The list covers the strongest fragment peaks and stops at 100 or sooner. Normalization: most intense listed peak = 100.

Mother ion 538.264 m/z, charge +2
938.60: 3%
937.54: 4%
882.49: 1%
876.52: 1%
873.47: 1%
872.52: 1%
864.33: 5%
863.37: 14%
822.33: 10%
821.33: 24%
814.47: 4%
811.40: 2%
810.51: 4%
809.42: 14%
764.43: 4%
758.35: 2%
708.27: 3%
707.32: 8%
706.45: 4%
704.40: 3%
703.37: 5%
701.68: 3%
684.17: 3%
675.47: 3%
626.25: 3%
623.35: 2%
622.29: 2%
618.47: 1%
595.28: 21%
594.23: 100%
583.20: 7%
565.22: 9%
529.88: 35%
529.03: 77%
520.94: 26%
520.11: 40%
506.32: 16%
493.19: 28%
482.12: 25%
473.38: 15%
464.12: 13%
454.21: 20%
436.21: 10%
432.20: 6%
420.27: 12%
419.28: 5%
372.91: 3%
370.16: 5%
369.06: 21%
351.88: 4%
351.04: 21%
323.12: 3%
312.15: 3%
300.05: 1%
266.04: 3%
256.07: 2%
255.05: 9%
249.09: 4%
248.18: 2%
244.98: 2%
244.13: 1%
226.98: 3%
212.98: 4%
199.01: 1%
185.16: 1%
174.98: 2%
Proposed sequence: (+26)-IDGGITGNM(ox)R
ID confidence: fairly confident, 85%
Alternative assignments: none found
Modified residues: an acetaldehyde adduct on the N-terminus and oxidation on M9; Share of listed intensity explained: 61%; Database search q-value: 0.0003; From protein: Chromodomain-helicase-DNA-binding protein 4 (CHD4, Q14839); Protein positions: 1096-1105; Residues whose order the peaks leave open: I1-D2, N8-R10
Peak assignments: b2 (255.05), b3 (312.15), b4-18 (351.04), b4-18 M+1 (351.88), b4 (369.06), b4 M+1 (370.16), y3 (436.21), a5 (454.21), b5-18 (464.12), b5 (482.12), y4 (493.19), precursor-18(2+) (529.03), b6-18 (565.22), b6 (583.20), y5 (594.23), y5 M+1 (595.28), b7-18 (622.29), y6 (707.32), y6 M+1 (708.27), y7 (764.43), y8 (821.33), y8 M+1 (822.33)

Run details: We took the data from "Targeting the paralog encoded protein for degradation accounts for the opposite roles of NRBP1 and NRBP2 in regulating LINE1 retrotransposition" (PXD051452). Taxon: Homo sapiens. The sample: strain: MCF-7; material: cells; extract: immunoprecipitate, in-gel trypsin digest. Digestion protease: trypsin. Fragments were measured at unit resolution, so match them within 0.5 m/z.